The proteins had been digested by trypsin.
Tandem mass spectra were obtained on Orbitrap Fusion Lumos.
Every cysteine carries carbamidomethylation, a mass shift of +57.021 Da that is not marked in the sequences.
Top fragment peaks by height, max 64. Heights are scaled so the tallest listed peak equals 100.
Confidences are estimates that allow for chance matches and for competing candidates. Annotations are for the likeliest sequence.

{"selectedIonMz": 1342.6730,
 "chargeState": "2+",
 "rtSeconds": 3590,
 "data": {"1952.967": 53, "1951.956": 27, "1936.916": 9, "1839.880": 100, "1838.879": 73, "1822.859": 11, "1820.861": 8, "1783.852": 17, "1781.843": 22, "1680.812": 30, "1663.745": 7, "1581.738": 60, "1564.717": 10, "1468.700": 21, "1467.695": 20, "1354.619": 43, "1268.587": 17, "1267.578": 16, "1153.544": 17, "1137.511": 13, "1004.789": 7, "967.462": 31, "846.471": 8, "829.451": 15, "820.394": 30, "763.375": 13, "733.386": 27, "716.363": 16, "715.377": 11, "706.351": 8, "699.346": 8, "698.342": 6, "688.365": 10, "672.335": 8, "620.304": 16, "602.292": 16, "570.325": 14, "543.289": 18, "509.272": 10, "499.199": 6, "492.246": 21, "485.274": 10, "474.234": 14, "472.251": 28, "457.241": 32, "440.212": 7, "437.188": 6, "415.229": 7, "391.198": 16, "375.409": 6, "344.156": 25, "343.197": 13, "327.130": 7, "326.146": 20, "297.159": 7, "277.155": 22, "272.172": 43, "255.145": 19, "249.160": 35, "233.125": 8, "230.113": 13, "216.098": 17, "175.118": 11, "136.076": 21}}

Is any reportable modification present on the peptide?
Yes. On the peptide: methylation on E22.

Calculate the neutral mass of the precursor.
2683.331 Da, where the mass equals 2 times (m/z − 1.00728).

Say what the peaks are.
* 175.118 = y1 +R
* 272.172 = y2 +P
* 415.229 = y3 +E[+14.0157]
* 472.251 = y4 +G
* 543.289 = y5 +A
* 706.351 = y6 +Y
* 763.375 = y7 +G
* 820.394 = y8 +G
* 967.462 = y9 +F
* 1153.544 = y10 +W
* 1267.578 = y11 +N
* 1354.619 = y12 +S
* 1467.695 = y13 +L
* 1581.738 = y14 +N
* 1680.812 = y15 +V
* 1838.879 = y17 +GT
* 1951.956 = y18 +L
* 277.155 = b2 +YI
* 391.198 = b3 +N
* 492.246 = b4 +T
* 620.304 = b5 +Q
* 733.386 = b6 +L
* 846.471 = b7 +L
* 255.145 = y2-NH3
* 1564.717 = y14-NH3
* 1820.861 = y17-H2O
* 474.234 = b4-H2O
* 602.292 = b5-H2O
* 715.377 = b6-H2O
* 716.363 = b6-NH3
* 829.451 = b7-NH3
* 249.160 = a2
* 216.098 = int NT
* 230.113 = int TQ
* 326.146 = int NTQ-H2O
* 343.197 = int TQL
* 344.156 = int NTQ
* 457.241 = int INTQ
* 136.076 = imm Y
* 1268.587 = y11 13C
* 1468.700 = y13 13C
* 1839.880 = y17 13C
* 1952.967 = y18 13C

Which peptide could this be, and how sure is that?
#1 YINTQLLGTVNLSNWFGGYAGE[+14.0157]PR, probability 90%

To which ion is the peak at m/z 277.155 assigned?
At m/z 277.155: b2, corresponding to the first 2 residues (YI), charge 1+.